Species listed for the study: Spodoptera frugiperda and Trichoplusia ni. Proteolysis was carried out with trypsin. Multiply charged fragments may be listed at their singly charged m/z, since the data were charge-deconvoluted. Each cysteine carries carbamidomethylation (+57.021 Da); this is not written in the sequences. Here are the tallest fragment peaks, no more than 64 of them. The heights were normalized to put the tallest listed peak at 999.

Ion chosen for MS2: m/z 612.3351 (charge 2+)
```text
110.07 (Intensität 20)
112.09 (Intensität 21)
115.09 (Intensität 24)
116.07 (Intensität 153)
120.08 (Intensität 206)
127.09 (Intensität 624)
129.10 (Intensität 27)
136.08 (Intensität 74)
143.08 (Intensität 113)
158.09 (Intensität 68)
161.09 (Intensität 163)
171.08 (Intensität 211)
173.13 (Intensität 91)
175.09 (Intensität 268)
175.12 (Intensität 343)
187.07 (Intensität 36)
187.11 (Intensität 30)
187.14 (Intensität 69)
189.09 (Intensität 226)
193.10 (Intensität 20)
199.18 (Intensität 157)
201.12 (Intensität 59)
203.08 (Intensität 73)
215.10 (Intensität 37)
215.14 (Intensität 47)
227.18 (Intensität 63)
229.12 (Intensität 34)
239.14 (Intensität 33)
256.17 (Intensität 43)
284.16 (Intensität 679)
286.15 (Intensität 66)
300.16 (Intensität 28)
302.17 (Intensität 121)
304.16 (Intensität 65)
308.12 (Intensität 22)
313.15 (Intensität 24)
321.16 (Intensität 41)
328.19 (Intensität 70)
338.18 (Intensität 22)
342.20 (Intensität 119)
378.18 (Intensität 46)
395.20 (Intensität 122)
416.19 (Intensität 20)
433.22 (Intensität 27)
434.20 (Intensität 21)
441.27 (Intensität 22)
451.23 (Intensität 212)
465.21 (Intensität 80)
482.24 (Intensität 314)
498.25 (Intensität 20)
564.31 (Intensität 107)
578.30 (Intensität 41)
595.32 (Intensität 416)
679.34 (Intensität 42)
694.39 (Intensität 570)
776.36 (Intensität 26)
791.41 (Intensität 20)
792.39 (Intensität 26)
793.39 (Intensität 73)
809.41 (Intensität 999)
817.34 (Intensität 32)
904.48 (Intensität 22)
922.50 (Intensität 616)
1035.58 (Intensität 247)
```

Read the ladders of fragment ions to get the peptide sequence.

Neutral precursor mass: 1222.656 Da, from m/z 612.3351 at charge 2+.

y series (read from the C-terminus; start 19.018, water plus a proton):
y1 175.12: +156.10 = R
y2 338.18: +163.06 = Y
y3 395.20: +57.02 = G
y4 482.24: +87.04 = S
y5 595.32: +113.08 = L/I
y6 694.39: +99.07 = V
y7 809.41: +115.02 = D
y8 922.50: +113.09 = L/I
y9 1035.58: +113.08 = L/I
From the final y ion to the whole peptide (MH+): 188.08 = a gap consistent with S + T

The b ions, taken from the N-terminus, build up from a proton (1.007):
b2 189.09: +188.08 = a gap consistent with S + T
b3 302.17: +113.08 = L/I

From these steps alone: (188.08 Da)LLDVLSGYR. Mass does not tell L from I, so L stands for either.

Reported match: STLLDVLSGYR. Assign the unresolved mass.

Gap 188.08 -> ST (188.080)
The peptide's calculated mass is 1222.656 Da.

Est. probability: 99%
Interpreted peaks: 809.41 [y7+] | 284.16 [b3-H2O+] | 922.50 [y8+] | 694.39 [y6+] | 595.32 [y5+] | 175.12 [y1+] | 482.24 [y4+] | 1035.58 [y9+] | 189.09 [b2+] | 171.08 [b2-H2O+] | 161.09 [a2+] | 199.18 [internal LL-CO] | 395.20 [y3+] | 302.17 [b3+] | 342.20 [internal LLD] | 173.13 [internal LS-CO] | 465.21 [y4-NH3+] | 136.08 [Imm-Y] | 328.19 [internal LDV] | 187.14 [internal TL-CO] | 158.09 [y1-NH3+] | 227.18 [internal LL] | 201.12 [internal LS] | 215.14 [internal TL] | 378.18 [y3-NH3+] | 578.30 [y5-NH3+] | 321.16 [y2-NH3+] | 215.10 [internal DV] | 229.12 [internal LD] | 187.11 [internal DV-CO] | 792.39 [y7-NH3+] | 904.48 [y8-H2O+] | 338.18 [y2+] | 308.12 [internal SGY] | 441.27 [internal LLDV] | 112.09 [Imm-R-NH3] | 791.41 [y7-H2O+]